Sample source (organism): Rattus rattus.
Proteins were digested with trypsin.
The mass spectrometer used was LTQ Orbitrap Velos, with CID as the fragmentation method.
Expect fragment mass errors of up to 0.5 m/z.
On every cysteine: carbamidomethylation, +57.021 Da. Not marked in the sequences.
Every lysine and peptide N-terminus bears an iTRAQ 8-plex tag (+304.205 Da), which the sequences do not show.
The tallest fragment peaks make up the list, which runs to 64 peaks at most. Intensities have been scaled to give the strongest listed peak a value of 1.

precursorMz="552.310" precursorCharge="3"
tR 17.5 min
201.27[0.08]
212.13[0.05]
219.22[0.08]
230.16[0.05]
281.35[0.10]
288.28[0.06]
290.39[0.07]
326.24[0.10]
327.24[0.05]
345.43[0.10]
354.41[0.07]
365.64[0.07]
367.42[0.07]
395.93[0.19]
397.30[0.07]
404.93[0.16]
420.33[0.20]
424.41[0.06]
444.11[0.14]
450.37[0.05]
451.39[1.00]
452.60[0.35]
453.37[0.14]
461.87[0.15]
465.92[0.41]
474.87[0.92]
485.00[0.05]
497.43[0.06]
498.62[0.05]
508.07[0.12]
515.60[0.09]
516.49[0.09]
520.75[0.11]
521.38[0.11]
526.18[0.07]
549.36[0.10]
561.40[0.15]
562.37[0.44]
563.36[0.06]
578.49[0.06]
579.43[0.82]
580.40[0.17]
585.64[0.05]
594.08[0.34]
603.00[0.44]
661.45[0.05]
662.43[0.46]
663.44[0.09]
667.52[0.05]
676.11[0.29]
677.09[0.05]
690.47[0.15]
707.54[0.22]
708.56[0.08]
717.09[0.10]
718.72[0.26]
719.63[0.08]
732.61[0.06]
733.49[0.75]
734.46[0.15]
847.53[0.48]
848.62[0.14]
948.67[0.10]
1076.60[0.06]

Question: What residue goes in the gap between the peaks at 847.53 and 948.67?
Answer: The interval measures 101.14 and matches threonine (T), residue mass 101.05.

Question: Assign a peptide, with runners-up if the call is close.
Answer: DELANTQQK (very strong)

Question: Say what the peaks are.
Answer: 451.39 y1 | 579.43 y2 | 290.39 y2²⁺ | 707.54 y3 | 354.41 y3²⁺ | 404.93 y4²⁺ | 461.87 y5²⁺ | 497.43 y6²⁺ | 420.33 b1 | 549.36 b2 | 662.43 b3 | 733.49 b4 | 367.42 b4²⁺ | 847.53 b5 | 424.41 b5²⁺ | 948.67 b6 | 474.87 b6²⁺ | 1076.60 b7 | 603.00 b8²⁺ | 561.40 y2-H2O | 690.47 y3-NH3 | 395.93 y4-H2O²⁺ | 465.92 b6-H2O²⁺ | 594.08 b8-H2O²⁺ | 521.38 a2 | 580.40 y2 isotope | 663.44 b3 isotope | 708.56 y3 isotope | 734.46 b4 isotope | 848.62 b5 isotope

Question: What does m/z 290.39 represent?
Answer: The peak at m/z 290.39 comes from y2²⁺, that is, the last 2 residues (QK), charge 2+.